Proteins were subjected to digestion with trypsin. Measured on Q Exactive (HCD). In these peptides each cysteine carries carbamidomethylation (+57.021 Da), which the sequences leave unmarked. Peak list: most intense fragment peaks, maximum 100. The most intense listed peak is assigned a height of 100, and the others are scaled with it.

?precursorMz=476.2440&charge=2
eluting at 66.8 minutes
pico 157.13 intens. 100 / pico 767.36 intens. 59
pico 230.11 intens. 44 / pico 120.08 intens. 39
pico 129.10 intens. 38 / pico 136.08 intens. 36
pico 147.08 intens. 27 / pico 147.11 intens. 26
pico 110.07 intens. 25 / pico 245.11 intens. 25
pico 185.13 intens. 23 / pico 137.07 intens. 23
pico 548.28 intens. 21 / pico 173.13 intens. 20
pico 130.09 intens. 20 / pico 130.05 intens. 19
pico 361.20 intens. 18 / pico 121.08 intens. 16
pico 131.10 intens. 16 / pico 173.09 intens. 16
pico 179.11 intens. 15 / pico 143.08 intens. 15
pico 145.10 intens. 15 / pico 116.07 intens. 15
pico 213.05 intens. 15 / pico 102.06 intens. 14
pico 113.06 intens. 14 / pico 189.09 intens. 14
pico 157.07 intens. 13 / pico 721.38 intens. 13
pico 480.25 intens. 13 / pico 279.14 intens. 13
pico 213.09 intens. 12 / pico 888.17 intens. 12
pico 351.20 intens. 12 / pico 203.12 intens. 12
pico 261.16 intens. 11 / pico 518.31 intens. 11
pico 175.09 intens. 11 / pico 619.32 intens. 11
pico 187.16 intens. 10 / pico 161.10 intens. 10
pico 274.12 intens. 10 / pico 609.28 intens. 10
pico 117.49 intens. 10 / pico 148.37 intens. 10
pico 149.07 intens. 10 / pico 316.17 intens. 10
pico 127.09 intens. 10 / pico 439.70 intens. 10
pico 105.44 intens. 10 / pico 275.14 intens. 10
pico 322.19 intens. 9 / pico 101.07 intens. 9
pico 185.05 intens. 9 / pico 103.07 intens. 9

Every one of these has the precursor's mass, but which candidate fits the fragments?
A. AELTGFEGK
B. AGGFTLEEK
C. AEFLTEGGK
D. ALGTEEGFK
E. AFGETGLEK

Option: D; peptide: ALGTEEGFK.

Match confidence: very strong
Ion assignments:
  147.11 y1
  351.20 y3
  480.25 y4
  609.28 y5
  767.36 y7
  185.13 b2
  129.10 y1-H2O
  130.09 y1-NH3
  157.13 a2
  102.06 immonium E
  120.08 immonium F